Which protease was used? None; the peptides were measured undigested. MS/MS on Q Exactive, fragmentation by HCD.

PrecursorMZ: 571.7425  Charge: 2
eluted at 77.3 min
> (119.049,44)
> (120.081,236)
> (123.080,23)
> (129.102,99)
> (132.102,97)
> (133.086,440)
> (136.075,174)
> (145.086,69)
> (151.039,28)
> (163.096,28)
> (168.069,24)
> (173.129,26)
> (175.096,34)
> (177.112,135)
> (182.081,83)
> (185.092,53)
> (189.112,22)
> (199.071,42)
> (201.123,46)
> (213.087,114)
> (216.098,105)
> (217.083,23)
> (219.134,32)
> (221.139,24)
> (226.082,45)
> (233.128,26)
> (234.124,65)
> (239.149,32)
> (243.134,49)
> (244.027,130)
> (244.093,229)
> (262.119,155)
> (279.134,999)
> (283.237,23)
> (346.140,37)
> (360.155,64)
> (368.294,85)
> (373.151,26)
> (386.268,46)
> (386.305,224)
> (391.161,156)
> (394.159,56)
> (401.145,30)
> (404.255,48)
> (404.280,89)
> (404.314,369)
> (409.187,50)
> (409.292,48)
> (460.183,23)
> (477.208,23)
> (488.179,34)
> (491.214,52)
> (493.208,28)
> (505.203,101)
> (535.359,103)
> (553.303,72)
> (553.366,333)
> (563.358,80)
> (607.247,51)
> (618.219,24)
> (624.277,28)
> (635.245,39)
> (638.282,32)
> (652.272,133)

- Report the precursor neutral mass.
  1141.470 Da, which is the difference m/z − 1.00728 multiplied by 2.

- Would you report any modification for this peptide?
  None to report.

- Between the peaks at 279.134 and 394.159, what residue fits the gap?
  Between the peaks lies a gap of 115.025, matching aspartate (D), for which the residue mass is 115.027.

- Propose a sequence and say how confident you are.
  1. NEFNFPDPY (high)

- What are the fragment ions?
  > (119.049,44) unknown
> (120.081,236) imm(F)
> (123.080,23) unknown
> (129.102,99) unknown
> (132.102,97) unknown
> (133.086,440) unknown
> (136.075,174) imm(Y)
> (145.086,69) unknown
> (151.039,28) unknown
> (163.096,28) unknown
> (168.069,24) unknown
> (173.129,26) unknown
> (175.096,34) unknown
> (177.112,135) unknown
> (182.081,83) y1
> (185.092,53) internal PD-28
> (189.112,22) unknown
> (199.071,42) unknown
> (201.123,46) unknown
> (213.087,114) internal PD
> (216.098,105) a2
> (217.083,23) unknown
> (219.134,32) unknown
> (221.139,24) unknown
> (226.082,45) b2-18
> (233.128,26) unknown
> (234.124,65) internal FN-28
> (239.149,32) unknown
> (243.134,49) unknown
> (244.027,130) unknown
> (244.093,229) b2
> (262.119,155) internal FN
> (279.134,999) y2
> (283.237,23) unknown
> (346.140,37) unknown
> (360.155,64) internal FPD
> (368.294,85) unknown
> (373.151,26) b3-18
> (386.268,46) unknown
> (386.305,224) unknown
> (391.161,156) b3
> (394.159,56) y3
> (401.145,30) unknown
> (404.255,48) unknown
> (404.280,89) unknown
> (404.314,369) unknown
> (409.187,50) internal FNF
> (409.292,48) unknown
> (460.183,23) unknown
> (477.208,23) a4
> (488.179,34) b4-17
> (491.214,52) y4
> (493.208,28) unknown
> (505.203,101) b4
> (535.359,103) unknown
> (553.303,72) unknown
> (553.366,333) unknown
> (563.358,80) unknown
> (607.247,51) unknown
> (618.219,24) unknown
> (624.277,28) a5
> (635.245,39) b5-17
> (638.282,32) y5
> (652.272,133) b5

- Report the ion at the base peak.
  It is y2 at m/z 279.134: the last 2 residues (PY), charge 1+.

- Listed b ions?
  b2, b3, b4 and b5.

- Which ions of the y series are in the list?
  y1, y2, y3, y4 and y5.